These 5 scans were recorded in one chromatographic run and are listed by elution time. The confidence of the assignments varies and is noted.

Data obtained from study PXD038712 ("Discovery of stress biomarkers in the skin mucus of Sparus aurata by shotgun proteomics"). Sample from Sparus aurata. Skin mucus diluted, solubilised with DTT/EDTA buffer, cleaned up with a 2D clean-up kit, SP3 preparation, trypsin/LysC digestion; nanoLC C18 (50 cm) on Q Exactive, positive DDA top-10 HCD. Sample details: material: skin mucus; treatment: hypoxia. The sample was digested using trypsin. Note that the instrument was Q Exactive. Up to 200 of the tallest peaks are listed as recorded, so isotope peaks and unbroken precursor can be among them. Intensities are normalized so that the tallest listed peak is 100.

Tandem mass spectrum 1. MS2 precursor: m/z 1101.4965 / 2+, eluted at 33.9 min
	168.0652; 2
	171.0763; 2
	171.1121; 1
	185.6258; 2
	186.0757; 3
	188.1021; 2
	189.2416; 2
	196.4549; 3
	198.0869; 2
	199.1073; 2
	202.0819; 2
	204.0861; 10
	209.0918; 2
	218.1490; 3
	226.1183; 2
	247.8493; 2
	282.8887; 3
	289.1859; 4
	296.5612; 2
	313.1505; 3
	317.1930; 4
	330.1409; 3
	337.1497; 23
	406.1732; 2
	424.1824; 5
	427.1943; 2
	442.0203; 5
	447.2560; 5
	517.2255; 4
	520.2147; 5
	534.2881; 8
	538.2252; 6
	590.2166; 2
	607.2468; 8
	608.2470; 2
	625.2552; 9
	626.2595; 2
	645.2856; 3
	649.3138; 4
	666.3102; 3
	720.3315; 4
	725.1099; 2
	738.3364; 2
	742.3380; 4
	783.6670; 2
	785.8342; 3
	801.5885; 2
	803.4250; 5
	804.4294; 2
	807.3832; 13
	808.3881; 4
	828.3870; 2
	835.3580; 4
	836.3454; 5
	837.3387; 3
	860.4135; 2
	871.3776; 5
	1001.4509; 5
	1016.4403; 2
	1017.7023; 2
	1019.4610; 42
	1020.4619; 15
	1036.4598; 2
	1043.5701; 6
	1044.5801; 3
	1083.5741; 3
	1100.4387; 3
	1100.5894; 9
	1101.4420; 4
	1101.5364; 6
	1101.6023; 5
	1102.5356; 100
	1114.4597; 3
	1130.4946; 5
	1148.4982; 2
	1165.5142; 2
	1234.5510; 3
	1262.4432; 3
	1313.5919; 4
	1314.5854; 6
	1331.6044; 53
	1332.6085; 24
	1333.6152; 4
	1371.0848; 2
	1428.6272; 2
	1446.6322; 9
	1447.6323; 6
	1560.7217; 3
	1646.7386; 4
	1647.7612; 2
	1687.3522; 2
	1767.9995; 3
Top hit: EPQSNSLDPSQPDGTDSGTAAK, 0.99
Modified residues: none
Share of listed intensity explained: 52%
Protein match: RNA helicase (IFIH1, A0A671Y2L6)
Order not shown by the fragments: E1-N5, S6-L7, S10-Q11, P12-D13, G14-T15, G18-T19, A21-K22
Assigned peaks:
1331.6044 y14
1019.4610 y11
1332.6085 y14 isotope
337.1497 b3-H2O
1020.4619 y11 isotope
807.3832 y9
1446.6322 y15
625.2552 b6-H2O
534.2881 y6
1314.5854 y14-NH3
1447.6323 y15 isotope
538.2252 b5-H2O
1001.4509 y11-H2O
424.1824 b4-H2O
871.3776 b8
447.2560 y5
1130.4946 y12-NH3
1313.5919 y14-H2O
1646.7386 y17
289.1859 y3
649.3138 y7
808.3881 y9 isotope
1333.6152 y14 2nd isotope
313.1505 internal PQS
1234.5510 y13
218.1490 y2
330.1409 internal QSN
666.3102 y14^2+
209.0918 b2-H2O
226.1183 internal PQ
202.0819 internal SN
1428.6272 y15-H2O
199.1073 a2
1165.5142 b11-H2O
738.3364 b7-H2O
626.2595 b6-H2O isotope
427.1943 internal PQSN

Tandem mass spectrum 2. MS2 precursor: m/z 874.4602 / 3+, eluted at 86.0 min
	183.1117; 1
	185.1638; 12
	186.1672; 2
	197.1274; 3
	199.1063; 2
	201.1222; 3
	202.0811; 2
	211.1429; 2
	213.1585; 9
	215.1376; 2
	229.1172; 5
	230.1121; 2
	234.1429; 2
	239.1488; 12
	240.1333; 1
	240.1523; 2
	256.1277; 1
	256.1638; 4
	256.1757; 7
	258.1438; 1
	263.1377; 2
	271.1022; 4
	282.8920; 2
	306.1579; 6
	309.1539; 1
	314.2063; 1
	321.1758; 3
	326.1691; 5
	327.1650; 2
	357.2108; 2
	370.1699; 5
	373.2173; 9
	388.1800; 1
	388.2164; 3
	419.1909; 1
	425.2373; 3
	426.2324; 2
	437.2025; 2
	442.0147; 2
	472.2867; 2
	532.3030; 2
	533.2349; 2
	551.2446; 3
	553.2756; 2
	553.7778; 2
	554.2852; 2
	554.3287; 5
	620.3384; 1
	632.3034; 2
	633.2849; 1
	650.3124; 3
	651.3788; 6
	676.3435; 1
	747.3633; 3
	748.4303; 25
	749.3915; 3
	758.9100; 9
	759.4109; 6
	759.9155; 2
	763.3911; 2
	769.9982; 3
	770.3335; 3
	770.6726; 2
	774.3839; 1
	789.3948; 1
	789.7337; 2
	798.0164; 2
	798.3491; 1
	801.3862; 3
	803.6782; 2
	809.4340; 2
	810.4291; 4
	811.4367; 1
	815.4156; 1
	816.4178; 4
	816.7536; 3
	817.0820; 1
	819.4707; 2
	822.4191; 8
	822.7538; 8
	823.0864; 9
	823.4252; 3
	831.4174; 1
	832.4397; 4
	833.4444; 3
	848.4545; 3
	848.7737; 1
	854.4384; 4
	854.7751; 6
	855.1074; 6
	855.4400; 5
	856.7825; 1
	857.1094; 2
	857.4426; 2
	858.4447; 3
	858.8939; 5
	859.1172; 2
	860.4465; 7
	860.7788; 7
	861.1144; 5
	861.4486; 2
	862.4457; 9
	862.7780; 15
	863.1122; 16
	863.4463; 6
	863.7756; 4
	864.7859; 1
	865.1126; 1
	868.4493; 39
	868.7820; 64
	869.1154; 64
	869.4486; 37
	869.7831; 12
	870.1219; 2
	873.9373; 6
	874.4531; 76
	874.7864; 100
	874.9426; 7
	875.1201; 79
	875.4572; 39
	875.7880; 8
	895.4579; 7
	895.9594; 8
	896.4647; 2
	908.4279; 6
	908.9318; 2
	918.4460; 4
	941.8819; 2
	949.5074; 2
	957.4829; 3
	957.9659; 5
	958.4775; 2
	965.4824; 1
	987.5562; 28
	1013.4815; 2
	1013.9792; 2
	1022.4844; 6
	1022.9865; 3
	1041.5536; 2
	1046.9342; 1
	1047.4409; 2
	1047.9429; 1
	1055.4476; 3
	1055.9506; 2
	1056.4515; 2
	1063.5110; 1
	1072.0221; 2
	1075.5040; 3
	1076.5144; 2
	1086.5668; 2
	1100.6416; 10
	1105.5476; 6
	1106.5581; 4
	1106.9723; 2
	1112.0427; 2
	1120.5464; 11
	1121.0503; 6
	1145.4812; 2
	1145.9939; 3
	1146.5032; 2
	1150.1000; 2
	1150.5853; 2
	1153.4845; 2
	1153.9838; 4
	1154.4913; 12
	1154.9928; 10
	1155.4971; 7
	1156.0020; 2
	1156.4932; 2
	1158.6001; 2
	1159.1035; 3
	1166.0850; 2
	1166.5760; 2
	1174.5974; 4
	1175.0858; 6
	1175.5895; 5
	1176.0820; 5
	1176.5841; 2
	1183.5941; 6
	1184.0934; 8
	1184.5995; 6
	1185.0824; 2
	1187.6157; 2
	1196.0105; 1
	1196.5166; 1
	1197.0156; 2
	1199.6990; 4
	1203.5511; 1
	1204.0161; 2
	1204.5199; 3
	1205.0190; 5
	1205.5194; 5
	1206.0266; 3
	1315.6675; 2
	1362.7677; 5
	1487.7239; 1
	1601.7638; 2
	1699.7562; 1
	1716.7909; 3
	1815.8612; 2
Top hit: VRPPLEQSRPLQDSADRLQEMR, 0.60; something unlisted, 0.40
Assigned peaks:
874.7864 parent^3+ isotope
875.1201 parent^3+ 2nd isotope
874.4531 parent^3+
868.7820 parent-H2O^3+ isotope
869.1154 parent-H2O^3+ 2nd isotope
868.4493 parent-H2O^3+
875.4572 parent^3+ 3rd isotope
869.4486 parent-H2O^3+ 3rd isotope
239.1488 b2-NH3
758.9100 b13^2+
1184.0934 y20^2+ isotope
895.9594 b16^2+ isotope
256.1757 b2
895.4579 b16^2+
1175.0858 y20-NH3^2+
759.4109 b13^2+ isotope
306.1579 y2
1184.5995 y20^2+ 2nd isotope
1105.5476 y9
1183.5941 y20^2+
1175.5895 y20-NH3^2+ isotope
1176.0820 y20-NH3^2+ 2nd isotope
1106.5581 y9 isotope
832.4397 y6
1174.5974 y20-H2O^2+
1159.1035 b20^2+ isotope
833.4444 y6 isotope
896.4647 b16^2+ 2nd isotope
1176.5841 y20-NH3^2+ 3rd isotope
759.9155 b13^2+ 2nd isotope
553.2756 y9^2+
1158.6001 b20^2+
789.7337 y20^3+ isotope
1150.1000 b20-NH3^2+
553.7778 y9^2+ isotope
240.1523 b2-NH3 isotope
532.3030 b9^2+
676.3435 y5
789.3948 y20^3+
965.4824 y16^2+
815.4156 y6-NH3
Likely co-fragmented peptide: GVVEPVEVVDNGDQTHTVNYVPTR, 3+, precursor 875.44. Ions: b3 256.1638, y3 373.2173, y4 472.2867, y6 749.3915, b8 809.4340, y7 848.4545, y8 949.5074, y9 1086.5668, y10 1187.6157, y11 1315.6675, y13 1487.7239, y14 1601.7638, y15 1716.7909, y16 1815.8612

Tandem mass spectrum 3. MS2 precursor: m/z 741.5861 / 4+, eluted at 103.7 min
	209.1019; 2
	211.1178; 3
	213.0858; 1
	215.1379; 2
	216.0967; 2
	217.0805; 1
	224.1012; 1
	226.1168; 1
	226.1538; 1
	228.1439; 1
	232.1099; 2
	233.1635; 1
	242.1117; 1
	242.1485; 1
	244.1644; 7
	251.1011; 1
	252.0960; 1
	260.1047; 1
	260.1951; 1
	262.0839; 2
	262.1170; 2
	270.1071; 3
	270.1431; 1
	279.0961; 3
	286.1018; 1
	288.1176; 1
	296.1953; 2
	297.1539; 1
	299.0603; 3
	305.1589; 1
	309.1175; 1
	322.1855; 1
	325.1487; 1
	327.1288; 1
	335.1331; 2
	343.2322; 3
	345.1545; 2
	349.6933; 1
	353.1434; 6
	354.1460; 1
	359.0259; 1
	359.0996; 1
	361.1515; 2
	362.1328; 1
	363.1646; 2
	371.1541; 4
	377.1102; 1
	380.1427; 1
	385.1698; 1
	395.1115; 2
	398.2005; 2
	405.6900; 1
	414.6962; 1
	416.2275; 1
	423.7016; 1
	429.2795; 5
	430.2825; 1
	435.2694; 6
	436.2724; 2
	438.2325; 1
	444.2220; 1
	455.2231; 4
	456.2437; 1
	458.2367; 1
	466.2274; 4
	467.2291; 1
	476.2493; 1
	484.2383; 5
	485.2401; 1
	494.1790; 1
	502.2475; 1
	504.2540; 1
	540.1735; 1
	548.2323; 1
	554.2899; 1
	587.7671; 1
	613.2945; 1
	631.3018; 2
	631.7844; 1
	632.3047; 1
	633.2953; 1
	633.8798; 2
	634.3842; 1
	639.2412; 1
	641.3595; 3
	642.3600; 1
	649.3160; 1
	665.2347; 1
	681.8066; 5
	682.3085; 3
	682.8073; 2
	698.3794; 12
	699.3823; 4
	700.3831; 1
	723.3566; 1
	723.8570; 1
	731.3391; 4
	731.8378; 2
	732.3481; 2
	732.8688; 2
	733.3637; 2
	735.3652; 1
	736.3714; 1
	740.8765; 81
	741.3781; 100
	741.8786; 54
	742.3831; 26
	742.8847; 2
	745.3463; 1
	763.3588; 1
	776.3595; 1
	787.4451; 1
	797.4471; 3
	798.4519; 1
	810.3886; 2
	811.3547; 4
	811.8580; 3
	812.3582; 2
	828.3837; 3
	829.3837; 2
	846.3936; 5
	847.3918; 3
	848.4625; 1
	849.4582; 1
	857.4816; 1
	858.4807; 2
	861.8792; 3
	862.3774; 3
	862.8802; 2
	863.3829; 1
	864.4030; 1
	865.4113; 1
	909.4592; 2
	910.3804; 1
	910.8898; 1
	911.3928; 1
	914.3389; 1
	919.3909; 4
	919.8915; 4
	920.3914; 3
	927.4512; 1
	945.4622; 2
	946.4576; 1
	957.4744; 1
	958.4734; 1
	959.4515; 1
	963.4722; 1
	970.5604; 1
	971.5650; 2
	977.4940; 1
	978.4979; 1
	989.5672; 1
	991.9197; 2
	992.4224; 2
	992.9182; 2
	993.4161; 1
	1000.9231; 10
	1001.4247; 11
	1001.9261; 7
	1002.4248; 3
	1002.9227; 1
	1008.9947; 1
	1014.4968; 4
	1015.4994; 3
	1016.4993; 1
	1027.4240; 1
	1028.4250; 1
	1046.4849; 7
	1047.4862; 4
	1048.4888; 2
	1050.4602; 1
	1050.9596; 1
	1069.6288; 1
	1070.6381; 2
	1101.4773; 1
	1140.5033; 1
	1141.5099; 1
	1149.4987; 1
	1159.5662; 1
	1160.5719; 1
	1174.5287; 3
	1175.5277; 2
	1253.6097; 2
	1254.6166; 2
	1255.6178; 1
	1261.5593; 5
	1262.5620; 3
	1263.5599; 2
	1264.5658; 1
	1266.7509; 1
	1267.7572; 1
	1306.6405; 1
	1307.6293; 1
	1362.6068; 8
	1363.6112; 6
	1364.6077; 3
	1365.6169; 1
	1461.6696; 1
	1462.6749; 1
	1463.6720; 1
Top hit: EGTTLFNTVYDTC[Carbamidomethyl]VTSC[Carbamidomethyl]GC[Carbamidomethyl]VGPDGKPK, 0.99
Modified residues: carbamidomethylation on C13, carbamidomethylation on C17 and carbamidomethylation on C19
Share of listed intensity explained: 37%
Order not shown by the fragments: E1-T3, T4-L5, P22-D23, G24-K25, P26-K27
Assigned peaks:
698.3794 y7
1001.4247 y18^2+ isotope
1000.9231 y18^2+
1362.6068 y13
244.1644 y2
1001.9261 y18^2+ 2nd isotope
1363.6112 y13 isotope
1261.5593 y12
484.2383 b5-H2O
681.8066 y13^2+
846.3936 b8-H2O
429.2795 y4
1014.4968 y10
811.3547 y15^2+
699.3823 y7 isotope
371.1541 b4-H2O
919.3909 y17^2+
919.8915 y17^2+ isotope
731.3391 y14^2+
1262.5620 y12 isotope
1364.6077 y13 2nd isotope
1002.4248 y18^2+ 3rd isotope
862.3774 y16^2+ isotope
811.8580 y15^2+ isotope
641.3595 y6
861.8792 y16^2+
1174.5287 y11
682.3085 y13^2+ isotope
847.3918 b8-H2O isotope
279.0961 internal YD
1015.4994 y10 isotope
797.4471 y8
920.3914 y17^2+ 2nd isotope
270.1071 b3-H2O
232.1099 internal C[Carbamidomethyl]V-CO
345.1545 internal FNT-H2O
215.1379 internal TL
862.8802 y16^2+ 2nd isotope
262.0839 internal TC[Carbamidomethyl]
1175.5277 y11 isotope
631.3018 b6-H2O
812.3582 y15^2+ 2nd isotope
682.8073 y13^2+ 2nd isotope
992.4224 y18-H2O^2+ isotope
1263.5599 y12 2nd isotope
991.9197 y18-H2O^2+
398.2005 internal PDGK
216.0967 internal NT
992.9182 y18-H2O^2+ 2nd isotope
262.1170 internal FN
363.1646 internal FNT
945.4622 b9-H2O
361.1515 internal TC[Carbamidomethyl]V
731.8378 y14^2+ isotope
502.2475 b5
226.1538 y2-H2O
587.7671 y11^2+
327.1288 internal GPDG
735.3652 a7
863.3829 y16^2+ 3rd isotope
1462.6749 y14 isotope
864.4030 b8
217.0805 internal DT
763.3588 b7
642.3600 y6 isotope
1050.9596 y19^2+ isotope
540.1735 internal YDTC[Carbamidomethyl]
359.0996 internal DTC[Carbamidomethyl]-H2O
649.3160 b6
380.1427 internal YDT
430.2825 y4 isotope
798.4519 y8 isotope
1461.6696 y14
260.1047 internal C[Carbamidomethyl]V
1050.4602 y19^2+
946.4576 b9-H2O isotope
957.4744 y9
251.1011 internal YD-CO
632.3047 b6-H2O isotope
377.1102 internal DTC[Carbamidomethyl]
1463.6720 y14 2nd isotope
736.3714 a7 isotope
700.3831 y7 2nd isotope
1016.4993 y10 2nd isotope
288.1176 b3
993.4161 y18-H2O^2+ 3rd isotope
213.0858 internal PD
1365.6169 y13 3rd isotope
911.3928 y17-H2O^2+ 2nd isotope
476.2493 internal TLFN
910.3804 y17-H2O^2+
865.4113 b8 isotope
362.1328 internal YDT-H2O
1149.4987 y21-NH3^2+
1264.5658 y12 3rd isotope
963.4722 b9
958.4734 y9 isotope
910.8898 y17-H2O^2+ isotope
745.3463 b7-H2O
349.6933 y7^2+
485.2401 b5-H2O isotope
Likely co-fragmented peptide: ARFEELNADLFR, 2+, precursor 740.88. Ions: b2 228.1439, y2 322.1855, y3 435.2694, b4 504.2540, b5 633.2953, y7 848.4625, y8 977.4940, b9 1046.4849, b10 1159.5662, y10 1253.6097, b11 1306.6405

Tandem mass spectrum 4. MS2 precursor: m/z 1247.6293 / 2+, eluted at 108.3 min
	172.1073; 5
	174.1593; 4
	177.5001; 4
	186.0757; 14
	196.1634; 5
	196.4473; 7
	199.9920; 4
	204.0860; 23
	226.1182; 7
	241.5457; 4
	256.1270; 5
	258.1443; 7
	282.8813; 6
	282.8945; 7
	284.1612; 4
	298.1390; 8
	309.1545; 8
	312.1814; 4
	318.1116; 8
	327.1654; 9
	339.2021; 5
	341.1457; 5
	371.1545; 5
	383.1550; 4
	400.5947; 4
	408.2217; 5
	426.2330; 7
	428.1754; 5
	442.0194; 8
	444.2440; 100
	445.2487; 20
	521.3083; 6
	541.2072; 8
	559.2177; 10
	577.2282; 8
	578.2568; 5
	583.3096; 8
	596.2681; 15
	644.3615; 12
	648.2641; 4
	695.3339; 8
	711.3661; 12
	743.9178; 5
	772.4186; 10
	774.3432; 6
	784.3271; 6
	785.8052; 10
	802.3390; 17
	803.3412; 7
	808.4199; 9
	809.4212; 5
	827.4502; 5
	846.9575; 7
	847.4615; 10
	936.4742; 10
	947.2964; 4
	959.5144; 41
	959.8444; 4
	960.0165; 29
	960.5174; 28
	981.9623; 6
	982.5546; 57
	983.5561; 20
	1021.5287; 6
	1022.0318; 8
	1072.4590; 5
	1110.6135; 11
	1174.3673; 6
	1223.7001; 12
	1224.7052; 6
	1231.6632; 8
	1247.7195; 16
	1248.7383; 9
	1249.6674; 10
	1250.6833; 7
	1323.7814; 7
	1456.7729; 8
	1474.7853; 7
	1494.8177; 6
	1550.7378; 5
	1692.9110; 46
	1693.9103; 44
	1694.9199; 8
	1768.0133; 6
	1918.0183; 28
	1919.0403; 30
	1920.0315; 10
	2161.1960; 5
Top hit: TSMEGAPGAPTGDVIQPLQSIPAEK, 0.90
Modified residues: none
Share of listed intensity explained: 61%
Protein match: Protein transport protein Sec31A (SEC31A, A0A671WPR0)
Order not shown by the fragments: T1-A6, P7-A9, P10-T11, G12-V14, P17-L18, S20-I21, P22-K25
Assigned peaks:
444.2440 y4
982.5546 y9
1692.9110 y16
1693.9103 y16 isotope
959.5144 y19^2+
960.0165 y19^2+ isotope
1918.0183 y19
960.5174 y19^2+ 2nd isotope
445.2487 y4 isotope
983.5561 y9 isotope
802.3390 b9
644.3615 y6
1223.7001 y11
1110.6135 y10
559.2177 b6-H2O
772.4186 y7
847.4615 y16^2+ isotope
327.1654 internal GAPT
318.1116 internal MEG
298.1390 internal PAE
1694.9199 y16 2nd isotope
577.2282 b6
583.3096 internal PTGDVI
803.3412 b9 isotope
426.2330 y4-H2O
258.1443 y2-H2O
846.9575 y16^2+
226.1182 internal QP
1224.7052 y11 isotope
784.3271 b9-H2O
774.3432 a9
1494.8177 y14
339.2021 internal IQP
256.1270 internal PTG
371.1545 internal PTGD

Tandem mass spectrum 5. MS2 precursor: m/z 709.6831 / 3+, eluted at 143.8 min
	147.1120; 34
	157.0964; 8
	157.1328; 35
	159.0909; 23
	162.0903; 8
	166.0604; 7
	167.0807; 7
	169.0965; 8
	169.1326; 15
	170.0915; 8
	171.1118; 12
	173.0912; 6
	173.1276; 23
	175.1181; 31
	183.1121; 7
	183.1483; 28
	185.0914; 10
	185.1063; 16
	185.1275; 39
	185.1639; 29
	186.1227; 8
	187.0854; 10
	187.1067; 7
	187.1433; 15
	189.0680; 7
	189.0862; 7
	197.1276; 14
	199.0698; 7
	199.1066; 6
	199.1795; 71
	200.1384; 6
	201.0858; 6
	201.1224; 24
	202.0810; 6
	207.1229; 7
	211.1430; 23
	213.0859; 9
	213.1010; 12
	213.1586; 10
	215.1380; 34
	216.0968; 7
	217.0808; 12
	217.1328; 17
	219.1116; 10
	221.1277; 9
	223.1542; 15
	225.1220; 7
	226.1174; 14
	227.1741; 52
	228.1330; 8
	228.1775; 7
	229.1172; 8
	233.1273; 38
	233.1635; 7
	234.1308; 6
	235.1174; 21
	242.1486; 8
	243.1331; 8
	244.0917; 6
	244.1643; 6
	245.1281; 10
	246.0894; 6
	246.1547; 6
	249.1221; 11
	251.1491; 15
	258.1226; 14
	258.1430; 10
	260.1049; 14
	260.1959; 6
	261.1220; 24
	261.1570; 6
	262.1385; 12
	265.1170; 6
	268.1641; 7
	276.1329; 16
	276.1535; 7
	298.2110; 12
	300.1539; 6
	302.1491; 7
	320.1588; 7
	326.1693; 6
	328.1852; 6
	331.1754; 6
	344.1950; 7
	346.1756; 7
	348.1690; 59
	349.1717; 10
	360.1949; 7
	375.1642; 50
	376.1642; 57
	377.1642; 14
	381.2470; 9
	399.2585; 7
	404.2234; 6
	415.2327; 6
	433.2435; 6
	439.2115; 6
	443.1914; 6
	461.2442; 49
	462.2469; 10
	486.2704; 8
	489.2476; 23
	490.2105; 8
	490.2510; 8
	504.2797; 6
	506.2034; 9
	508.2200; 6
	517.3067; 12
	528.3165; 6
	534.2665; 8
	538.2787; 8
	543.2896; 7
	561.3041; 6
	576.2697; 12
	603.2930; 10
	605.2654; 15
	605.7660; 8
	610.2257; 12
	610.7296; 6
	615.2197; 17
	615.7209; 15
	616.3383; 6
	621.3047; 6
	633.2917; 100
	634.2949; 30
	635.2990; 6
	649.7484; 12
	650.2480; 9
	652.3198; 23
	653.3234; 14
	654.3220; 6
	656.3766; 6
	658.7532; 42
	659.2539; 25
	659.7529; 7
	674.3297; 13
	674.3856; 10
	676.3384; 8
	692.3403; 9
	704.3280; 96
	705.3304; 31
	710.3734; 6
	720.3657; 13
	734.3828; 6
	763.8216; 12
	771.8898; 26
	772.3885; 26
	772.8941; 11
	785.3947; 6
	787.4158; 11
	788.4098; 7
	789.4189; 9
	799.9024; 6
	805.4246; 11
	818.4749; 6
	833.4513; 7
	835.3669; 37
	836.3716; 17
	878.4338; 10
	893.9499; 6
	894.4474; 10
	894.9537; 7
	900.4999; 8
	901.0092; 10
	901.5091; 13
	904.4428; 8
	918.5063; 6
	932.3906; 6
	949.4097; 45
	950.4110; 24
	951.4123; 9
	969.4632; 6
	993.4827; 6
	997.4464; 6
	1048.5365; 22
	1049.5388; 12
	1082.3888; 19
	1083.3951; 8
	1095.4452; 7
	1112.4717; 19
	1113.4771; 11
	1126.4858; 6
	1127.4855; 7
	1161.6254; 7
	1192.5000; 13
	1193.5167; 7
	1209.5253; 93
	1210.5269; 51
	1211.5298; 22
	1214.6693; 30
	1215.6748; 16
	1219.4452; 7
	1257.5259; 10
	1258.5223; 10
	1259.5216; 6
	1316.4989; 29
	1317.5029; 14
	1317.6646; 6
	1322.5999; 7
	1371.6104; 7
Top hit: ALITFAGMIPYNMAGDTNAR, 0.99
Modified residues: none
Share of listed intensity explained: 35%
Protein match: Nuclear pore complex protein Nup93 (NUP93, A0A671V5B0)
Order not shown by the fragments: A1-L2, F5-G7
Assigned peaks:
633.2917 y6
704.3280 y7
1209.5253 y11
1210.5269 y11 isotope
375.1642 internal PYN
461.2442 y4
949.4097 y9
185.1275 b2
835.3669 y8
157.1328 a2
705.3304 y7 isotope
175.1181 y1
634.2949 y6 isotope
950.4110 y9 isotope
1211.5298 y11 2nd isotope
1112.4717 y10
836.3716 y8 isotope
276.1329 internal FAG
605.2654 y11^2+
260.1049 internal AGM
1192.5000 y11-NH3
298.2110 b3
576.2697 y5
805.4246 b8
787.4158 b8-H2O
1113.4771 y10 isotope
674.3856 b7
462.2469 y4 isotope
951.4123 y9 2nd isotope
381.2470 b4-H2O
506.2034 internal PYNM
605.7660 y11^2+ isotope
900.4999 b9-H2O
302.1491 internal GMI
360.1949 y3
320.1588 internal TFA
1322.5999 y12
399.2585 b4
1095.4452 y10-NH3
433.2435 internal ITFA
246.1547 y2
918.5063 b9
635.2990 y6 2nd isotope
244.0917 internal AGD
932.3906 y9-NH3
656.3766 b7-H2O
528.3165 b5-H2O